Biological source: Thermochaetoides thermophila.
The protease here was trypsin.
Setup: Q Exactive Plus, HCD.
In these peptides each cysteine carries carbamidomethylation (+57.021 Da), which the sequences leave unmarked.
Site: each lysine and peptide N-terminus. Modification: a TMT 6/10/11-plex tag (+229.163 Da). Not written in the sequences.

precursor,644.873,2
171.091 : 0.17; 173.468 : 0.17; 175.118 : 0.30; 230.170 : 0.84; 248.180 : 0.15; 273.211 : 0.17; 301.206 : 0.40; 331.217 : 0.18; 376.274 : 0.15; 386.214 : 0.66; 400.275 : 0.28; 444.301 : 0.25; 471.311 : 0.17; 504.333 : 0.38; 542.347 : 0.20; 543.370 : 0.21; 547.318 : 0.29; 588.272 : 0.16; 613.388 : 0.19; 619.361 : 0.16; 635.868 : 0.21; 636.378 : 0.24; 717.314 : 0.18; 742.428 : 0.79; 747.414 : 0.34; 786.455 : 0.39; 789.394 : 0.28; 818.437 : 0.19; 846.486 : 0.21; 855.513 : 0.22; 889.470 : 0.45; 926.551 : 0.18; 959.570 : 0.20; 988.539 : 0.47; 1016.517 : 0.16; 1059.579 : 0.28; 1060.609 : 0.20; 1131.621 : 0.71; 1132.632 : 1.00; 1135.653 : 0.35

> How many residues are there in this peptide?
The peptide has 11 residues.

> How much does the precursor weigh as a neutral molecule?
A neutral mass of 1287.731 Da follows from (m/z − 1.00728) × 2.

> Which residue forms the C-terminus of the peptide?
Arginine (R)

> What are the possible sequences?
AVAAAEIATSR
Posterior probability: 99%

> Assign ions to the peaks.
230.170 whole tag, 742.428 b6, 988.539 y10, 889.470 y9, 301.206 b1, 175.118 y1, 547.318 y5, 400.275 b2, 855.513 b7, 635.868 parent-H2O++, 542.347 b4, 613.388 b5, 818.437 y8, 926.551 b8, 471.311 b3, 273.211 a1

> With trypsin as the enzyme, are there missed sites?
No.

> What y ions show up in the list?
y1, y5, y8, y9 and y10.

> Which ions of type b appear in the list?
b1, b2, b3, b4, b5, b6, b7 and b8.